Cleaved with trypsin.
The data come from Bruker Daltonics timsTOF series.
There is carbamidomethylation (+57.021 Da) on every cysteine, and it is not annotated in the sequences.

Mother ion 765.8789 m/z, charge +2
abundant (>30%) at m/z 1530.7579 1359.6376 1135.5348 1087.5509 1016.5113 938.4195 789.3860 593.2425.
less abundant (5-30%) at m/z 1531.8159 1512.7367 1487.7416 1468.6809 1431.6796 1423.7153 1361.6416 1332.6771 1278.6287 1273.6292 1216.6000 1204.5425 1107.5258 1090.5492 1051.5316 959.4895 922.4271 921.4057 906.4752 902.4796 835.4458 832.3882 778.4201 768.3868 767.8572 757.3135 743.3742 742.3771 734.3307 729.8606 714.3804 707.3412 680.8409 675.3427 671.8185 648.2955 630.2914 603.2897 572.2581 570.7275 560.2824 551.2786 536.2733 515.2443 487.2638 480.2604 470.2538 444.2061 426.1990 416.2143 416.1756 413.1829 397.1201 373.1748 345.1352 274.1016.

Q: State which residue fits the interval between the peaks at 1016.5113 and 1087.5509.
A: With a residue mass of 71.0371, alanine (A) matches the gap of 71.0396.

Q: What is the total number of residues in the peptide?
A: Number of residues: 16.

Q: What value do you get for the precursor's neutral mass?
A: 1529.743 Da, the result of (m/z minus 1.00728) times 2.

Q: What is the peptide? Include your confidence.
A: VASGEAGGITQHIGAY (0.99)

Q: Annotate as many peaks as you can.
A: 560.28 y5, 789.39 y7, 902.48 y8, 959.49 y9, 480.26 y9(2+), 1016.51 y10, 1087.55 y11, 1216.60 y12, 1273.63 y13, 680.84 y14(2+), 1431.68 y15, 444.21 b5, 515.24 b6, 572.26 b7, 742.38 b9, 1278.63 b14, 675.34 b15(2+), 671.82 y14-H2O(2+), 707.34 y15-H2O(2+), 426.20 b5-H2O, 1090.55 b12-H2O, 1332.68 b15-NH3, 416.21 a5, 714.38 a9, 1530.76 precursor, 274.10 internal SGE